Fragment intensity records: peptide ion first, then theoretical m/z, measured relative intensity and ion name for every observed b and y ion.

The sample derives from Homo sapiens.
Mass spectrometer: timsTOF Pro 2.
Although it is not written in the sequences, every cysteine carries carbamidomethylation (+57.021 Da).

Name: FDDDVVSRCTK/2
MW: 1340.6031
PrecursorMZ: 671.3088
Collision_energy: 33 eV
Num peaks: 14
263.103 67 b2
378.130 32 b3
493.157 57 b4
564.292 50 y4
592.225 61 b5
651.324 100 y5
691.293 32 b6
750.393 52 y6
849.461 28 y7
934.427 59 b8
964.488 46 y8
1079.515 43 y9
1194.542 28 y10
1195.505 20 b10

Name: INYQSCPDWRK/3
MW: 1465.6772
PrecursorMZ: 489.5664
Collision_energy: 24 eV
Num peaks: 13
351.190 60 y5++
391.198 52 b3
474.721 58 y7++
489.293 62 y3
538.751 100 y8++
606.288 45 b5
620.282 69 y9++
660.793 63 b10++
677.304 88 y10++
701.373 55 y5
861.404 39 y6
948.436 47 y7
1076.494 18 y8

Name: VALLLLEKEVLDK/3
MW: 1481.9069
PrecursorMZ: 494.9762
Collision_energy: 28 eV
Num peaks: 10
375.224 73 y3
543.824 85 y9++
600.366 98 y10++
656.908 100 y11++
692.427 82 y12++
731.430 19 y6
860.472 50 y7
973.556 52 y8
1009.629 56 b9
1086.641 33 y9

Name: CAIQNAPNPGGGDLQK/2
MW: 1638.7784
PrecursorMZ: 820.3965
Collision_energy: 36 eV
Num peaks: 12
345.159 56 b3
473.218 83 b4
560.304 73 y5
587.261 62 b5
617.325 45 y6
658.298 100 b6
771.400 56 y8
869.393 94 b8
982.495 93 y10
1053.532 35 y11
1167.575 65 y12
1295.634 40 y13